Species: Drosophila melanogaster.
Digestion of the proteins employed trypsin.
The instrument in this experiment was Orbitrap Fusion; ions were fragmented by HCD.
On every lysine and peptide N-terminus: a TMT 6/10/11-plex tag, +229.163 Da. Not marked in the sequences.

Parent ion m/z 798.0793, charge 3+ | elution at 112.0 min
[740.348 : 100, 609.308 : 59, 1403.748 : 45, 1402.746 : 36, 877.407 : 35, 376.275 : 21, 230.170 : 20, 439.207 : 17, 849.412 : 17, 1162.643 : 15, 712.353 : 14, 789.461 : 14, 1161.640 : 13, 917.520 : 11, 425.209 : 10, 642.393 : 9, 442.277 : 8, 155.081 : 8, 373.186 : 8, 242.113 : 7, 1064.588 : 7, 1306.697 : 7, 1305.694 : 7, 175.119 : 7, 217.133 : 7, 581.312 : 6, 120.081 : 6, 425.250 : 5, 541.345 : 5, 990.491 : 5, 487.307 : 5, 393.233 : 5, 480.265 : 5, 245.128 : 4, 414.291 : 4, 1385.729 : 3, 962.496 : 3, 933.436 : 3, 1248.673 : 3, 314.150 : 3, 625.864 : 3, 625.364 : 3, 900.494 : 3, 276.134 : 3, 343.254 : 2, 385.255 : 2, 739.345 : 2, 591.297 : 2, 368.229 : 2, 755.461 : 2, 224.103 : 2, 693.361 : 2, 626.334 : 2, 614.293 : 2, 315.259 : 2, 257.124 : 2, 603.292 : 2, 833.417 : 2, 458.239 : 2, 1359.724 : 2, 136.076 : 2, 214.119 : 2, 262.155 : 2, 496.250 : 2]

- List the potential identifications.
  YSEMHIPGSPFQFTVGPLR [99%]

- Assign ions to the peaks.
  175.119 y(1) +R; 385.255 y(3) +PL; 442.277 y(4) +G; 541.345 y(5) +V; 642.393 y(6) +T; 789.461 y(7) +F; 917.520 y(8) +Q; 1064.588 y(9) +F; 1161.640 y(10) +P; 1248.673 y(11) +S; 1305.694 y(12) +G; 1402.746 y(13) +P; 393.233 b(1) +Y; 480.265 b(2) +S; 609.308 b(3) +E; 740.348 b(4) +M; 877.407 b(5) +H; 439.207 b(5)^2+; 990.491 b(6) +I; 368.229 y(3)-NH3; 425.250 y(4)-NH3; 625.364 y(6)-NH3; 900.494 y(8)-NH3; 1385.729 y(13)-NH3; 693.361 y(13)-NH3^2+; 591.297 b(3)-H2O; 581.312 a(3); 712.353 a(4); 849.412 a(5); 962.496 a(6); 155.081 int. PG; 217.133 int. PF-CO; 224.103 int. PGS-H2O; 242.113 int. PGS; 245.128 int. PF; 276.134 int. FQ; 373.186 int. PFQ; 614.293 int. PGSPFQ; 120.081 F immonium; 136.076 Y immonium; 230.170 cleaved tag; 1162.643 y(10) isotope; 1306.697 y(12) isotope; 1403.748 y(13) isotope

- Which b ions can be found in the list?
  b1, b2, b3, b4, b5 and b6.

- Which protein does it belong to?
  Filamin-A (cher, Q9VEN1), residues 1782 to 1800; it is shared, with other genes numbering 2.

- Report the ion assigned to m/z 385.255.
  The peak at m/z 385.255 comes from y(3), that is, the last 3 residues (PLR), charge 1+.